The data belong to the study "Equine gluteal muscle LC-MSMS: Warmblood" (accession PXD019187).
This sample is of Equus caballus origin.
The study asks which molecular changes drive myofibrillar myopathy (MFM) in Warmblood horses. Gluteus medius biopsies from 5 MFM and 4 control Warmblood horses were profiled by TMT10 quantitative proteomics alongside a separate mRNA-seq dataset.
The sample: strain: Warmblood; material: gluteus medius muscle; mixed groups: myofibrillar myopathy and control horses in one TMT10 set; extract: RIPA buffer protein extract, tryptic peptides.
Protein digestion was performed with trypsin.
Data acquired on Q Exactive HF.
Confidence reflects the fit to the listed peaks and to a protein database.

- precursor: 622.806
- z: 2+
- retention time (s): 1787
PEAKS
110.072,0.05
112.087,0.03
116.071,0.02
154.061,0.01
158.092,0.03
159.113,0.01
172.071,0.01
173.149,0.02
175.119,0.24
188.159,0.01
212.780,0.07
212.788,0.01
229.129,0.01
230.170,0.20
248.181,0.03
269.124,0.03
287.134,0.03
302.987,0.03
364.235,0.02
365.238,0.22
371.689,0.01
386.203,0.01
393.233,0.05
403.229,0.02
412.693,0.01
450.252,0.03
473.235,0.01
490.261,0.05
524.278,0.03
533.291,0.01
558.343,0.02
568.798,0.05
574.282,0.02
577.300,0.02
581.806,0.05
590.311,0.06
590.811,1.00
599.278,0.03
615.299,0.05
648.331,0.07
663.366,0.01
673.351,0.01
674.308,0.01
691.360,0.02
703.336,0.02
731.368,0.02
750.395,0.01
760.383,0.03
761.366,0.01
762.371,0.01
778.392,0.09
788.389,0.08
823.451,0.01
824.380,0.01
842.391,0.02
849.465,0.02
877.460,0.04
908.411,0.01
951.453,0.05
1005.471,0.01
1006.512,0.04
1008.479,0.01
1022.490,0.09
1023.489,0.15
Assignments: 175.119 is y1 | 403.229 is y3 | 490.261 is y4 | 648.331 is y6 | 393.233 is b1 | 450.252 is b2 | 842.391 is b6 | 158.092 is y1-NH3 | 287.134 is y2-NH3 | 386.203 is y3-NH3 | 473.235 is y4-NH3 | 574.282 is y5-NH3 | 731.368 is y7-CH4SO | 788.389 is y8-CH4SO | 533.291 is b3-CH4SO | 590.311 is b4-CH4SO | 691.360 is b5-CH4SO | 778.392 is b6-CH4SO | 824.380 is b6-H2O | 877.460 is b7-CH4SO | 365.238 is a1 | 590.811 is p-CH4SO++ | 112.087 is imm(R-NH3) | 230.170 is tag ion
Interpretation: (+229.16)-YGM(+15.99)GTSVER
Reliability: 99%
Modifications: a TMT 6/10/11-plex tag on the N-terminus and oxidation on M3; Chemical formula: C49[13C]4H86N13[15N]O18S; Calculated monoisotopic mass: 1243.6070 Da; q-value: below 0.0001; Measured neutral mass: 1243.597 Da